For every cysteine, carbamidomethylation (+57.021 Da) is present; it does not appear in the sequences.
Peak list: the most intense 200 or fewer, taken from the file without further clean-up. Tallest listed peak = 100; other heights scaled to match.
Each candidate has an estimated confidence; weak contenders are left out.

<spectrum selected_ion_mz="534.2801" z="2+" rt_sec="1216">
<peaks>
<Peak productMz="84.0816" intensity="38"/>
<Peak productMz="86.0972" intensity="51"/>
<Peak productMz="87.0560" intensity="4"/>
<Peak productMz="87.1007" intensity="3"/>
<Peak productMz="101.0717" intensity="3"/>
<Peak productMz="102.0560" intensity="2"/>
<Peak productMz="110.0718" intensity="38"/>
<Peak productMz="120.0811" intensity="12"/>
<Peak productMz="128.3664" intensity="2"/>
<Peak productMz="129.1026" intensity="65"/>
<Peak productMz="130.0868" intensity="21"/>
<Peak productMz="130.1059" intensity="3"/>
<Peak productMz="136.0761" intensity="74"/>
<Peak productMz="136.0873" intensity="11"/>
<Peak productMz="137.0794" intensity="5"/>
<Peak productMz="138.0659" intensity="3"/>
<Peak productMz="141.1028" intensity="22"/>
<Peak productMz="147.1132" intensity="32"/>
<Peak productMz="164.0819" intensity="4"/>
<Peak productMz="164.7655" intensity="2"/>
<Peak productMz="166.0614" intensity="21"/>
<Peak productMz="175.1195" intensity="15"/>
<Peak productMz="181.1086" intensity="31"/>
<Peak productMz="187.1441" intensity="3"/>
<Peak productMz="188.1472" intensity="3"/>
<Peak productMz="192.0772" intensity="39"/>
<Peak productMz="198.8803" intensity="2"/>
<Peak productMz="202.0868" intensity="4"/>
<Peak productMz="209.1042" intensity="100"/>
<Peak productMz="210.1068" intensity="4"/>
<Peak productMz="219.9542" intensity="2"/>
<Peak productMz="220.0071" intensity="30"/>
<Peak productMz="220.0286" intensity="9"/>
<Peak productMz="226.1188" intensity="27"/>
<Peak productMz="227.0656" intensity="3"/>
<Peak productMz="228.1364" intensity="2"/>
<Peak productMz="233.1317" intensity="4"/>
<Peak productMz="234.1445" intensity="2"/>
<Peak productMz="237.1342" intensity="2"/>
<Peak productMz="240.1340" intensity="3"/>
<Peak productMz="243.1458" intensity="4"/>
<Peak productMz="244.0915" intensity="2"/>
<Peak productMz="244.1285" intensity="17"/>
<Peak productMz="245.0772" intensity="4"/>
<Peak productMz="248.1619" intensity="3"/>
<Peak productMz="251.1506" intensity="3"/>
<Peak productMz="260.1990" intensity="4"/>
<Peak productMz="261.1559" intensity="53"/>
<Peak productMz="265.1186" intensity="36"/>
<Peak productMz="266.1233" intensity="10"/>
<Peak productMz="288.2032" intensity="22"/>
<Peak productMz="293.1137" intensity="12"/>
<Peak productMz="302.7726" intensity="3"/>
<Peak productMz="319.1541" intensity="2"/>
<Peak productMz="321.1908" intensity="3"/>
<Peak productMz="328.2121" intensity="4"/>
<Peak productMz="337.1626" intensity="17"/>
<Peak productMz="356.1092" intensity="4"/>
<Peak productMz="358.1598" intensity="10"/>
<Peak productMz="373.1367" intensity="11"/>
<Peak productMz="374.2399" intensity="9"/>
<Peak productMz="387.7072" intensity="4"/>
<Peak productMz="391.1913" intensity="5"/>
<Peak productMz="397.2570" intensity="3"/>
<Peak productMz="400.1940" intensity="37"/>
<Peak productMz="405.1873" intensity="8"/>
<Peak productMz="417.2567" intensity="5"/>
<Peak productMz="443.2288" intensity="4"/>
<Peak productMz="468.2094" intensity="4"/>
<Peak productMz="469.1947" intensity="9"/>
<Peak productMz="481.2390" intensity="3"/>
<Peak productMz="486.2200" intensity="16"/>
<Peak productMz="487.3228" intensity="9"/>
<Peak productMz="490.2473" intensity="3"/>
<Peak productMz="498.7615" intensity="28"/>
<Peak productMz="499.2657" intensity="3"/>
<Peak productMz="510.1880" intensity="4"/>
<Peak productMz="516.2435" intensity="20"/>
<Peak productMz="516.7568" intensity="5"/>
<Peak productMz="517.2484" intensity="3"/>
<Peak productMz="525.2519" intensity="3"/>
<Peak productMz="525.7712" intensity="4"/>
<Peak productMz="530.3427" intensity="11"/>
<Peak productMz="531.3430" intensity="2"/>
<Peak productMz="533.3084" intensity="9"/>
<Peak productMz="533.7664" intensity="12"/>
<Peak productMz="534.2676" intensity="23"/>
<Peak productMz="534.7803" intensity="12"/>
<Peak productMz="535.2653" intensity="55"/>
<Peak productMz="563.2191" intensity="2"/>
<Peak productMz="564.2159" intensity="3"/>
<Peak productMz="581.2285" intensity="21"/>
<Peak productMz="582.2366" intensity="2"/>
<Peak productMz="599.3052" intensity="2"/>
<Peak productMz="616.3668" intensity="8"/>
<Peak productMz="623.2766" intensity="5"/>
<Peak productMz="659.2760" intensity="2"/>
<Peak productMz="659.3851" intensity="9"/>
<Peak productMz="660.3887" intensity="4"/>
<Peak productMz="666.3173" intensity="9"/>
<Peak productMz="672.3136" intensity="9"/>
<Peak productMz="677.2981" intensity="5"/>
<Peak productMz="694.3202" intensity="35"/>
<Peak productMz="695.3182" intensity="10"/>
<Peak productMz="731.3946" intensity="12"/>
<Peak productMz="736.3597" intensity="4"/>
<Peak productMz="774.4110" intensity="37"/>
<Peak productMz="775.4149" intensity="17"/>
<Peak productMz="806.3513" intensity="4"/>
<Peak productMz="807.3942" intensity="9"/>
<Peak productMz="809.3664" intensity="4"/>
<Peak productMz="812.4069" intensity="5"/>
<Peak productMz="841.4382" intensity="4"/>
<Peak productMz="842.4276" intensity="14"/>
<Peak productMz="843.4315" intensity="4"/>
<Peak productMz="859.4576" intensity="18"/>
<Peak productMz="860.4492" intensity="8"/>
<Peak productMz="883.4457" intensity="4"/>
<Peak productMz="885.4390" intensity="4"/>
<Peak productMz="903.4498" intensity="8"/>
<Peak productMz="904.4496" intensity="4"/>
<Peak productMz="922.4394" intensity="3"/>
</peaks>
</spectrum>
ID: AHQDELINK 0.99
Mods: none; Precursor mass error: +4.6 ppm; Intensity explained: 49%; Bond coverage: 8 of 8; Order taken from the database: none
Explained peaks: 209.1042 = b2, 129.1026 = y1-H2O, 261.1559 = y2, 86.0972 = immonium L/I, 110.0718 = immonium H, 84.0816 = immonium K-NH3, 694.3202 = b6, 147.1132 = y1, 181.1086 = a2, 498.7615 = y8²⁺, 130.0868 = y1-NH3, 581.2285 = b5, 859.4576 = y7, 244.1285 = y2-NH3, 337.1626 = b3, 486.2200 = internal QDEL, 842.4276 = y7-NH3, 731.3946 = y6, 373.1367 = internal QDE, 695.3182 = b6 13C, 266.1233 = internal HQ, 358.1598 = internal DEL, 374.2399 = y3, 666.3173 = a6, 807.3942 = b7, 487.3228 = y4, 616.3668 = y5, 677.2981 = b6-NH3, 245.0772 = internal DE, 210.1068 = b2 13C, 87.0560 = immonium N, 525.7712 = precursor-NH3²⁺, 841.4382 = y7-H2O, 843.4315 = y7-NH3 13C, 243.1458 = y2-H2O, 499.2657 = y8²⁺ 13C, 490.2473 = y8-NH3²⁺, 87.1007 = immonium L/I 13C, 130.1059 = y1-H2O 13C, 101.0717 = immonium Q, 227.0656 = internal DE-H2O, 563.2191 = b5-H2O, 102.0560 = immonium E, 244.0915 = internal QD, 582.2366 = b5 13C, 228.1364 = internal IN, 319.1541 = b3-H2O

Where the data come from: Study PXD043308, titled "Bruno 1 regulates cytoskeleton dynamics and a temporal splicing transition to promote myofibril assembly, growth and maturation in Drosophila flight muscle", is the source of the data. Taxonomy: Drosophila melanogaster. Conditions of this sample: material: flight muscle. Proteolytic enzyme: trypsin. Instrument: Q Exactive HF; fragmentation: HCD.